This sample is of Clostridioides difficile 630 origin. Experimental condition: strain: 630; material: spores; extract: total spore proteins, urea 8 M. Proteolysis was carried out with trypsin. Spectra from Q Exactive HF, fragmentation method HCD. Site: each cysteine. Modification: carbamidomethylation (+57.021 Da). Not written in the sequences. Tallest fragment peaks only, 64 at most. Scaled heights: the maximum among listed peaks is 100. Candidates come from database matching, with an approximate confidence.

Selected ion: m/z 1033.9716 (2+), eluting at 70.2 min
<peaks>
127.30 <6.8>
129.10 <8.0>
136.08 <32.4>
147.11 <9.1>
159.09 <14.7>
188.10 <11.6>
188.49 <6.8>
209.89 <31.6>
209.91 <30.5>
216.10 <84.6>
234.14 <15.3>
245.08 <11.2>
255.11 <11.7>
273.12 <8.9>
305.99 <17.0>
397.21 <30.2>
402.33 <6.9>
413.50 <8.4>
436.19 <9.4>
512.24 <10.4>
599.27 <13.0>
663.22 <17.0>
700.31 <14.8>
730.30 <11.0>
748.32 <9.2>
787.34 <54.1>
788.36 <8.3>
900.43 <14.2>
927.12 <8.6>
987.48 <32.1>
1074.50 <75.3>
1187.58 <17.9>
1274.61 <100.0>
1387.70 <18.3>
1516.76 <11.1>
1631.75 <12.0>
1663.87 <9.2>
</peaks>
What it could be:
1) NTGYDEISLSSLSTSDYSK - 99%
Mass error: -2.0 ppm | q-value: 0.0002 | Protein match: Radical SAM-superfamily protein (CD630_11580, Q18B18) | Location: 303-321 | Neutral mass: 2065.929 Da | Order not shown by the fragments: N1-T2
Annotated peaks: [(129.10, "y1-H2O"), (136.08, "immonium Y"), (147.11, "y1"), (188.10, "a2"), (216.10, "b2"), (234.14, "y2"), (245.08, "internal DE"), (255.11, "b3-H2O"), (273.12, "b3"), (397.21, "y3"), (436.19, "b4"), (512.24, "y4"), (599.27, "y5"), (663.22, "b6-NH3"), (700.31, "y6"), (787.34, "y7"), (900.43, "y8"), (987.48, "y9"), (1074.50, "y10"), (1187.58, "y11"), (1274.61, "y12"), (1387.70, "y13"), (1516.76, "y14"), (1631.75, "y15")]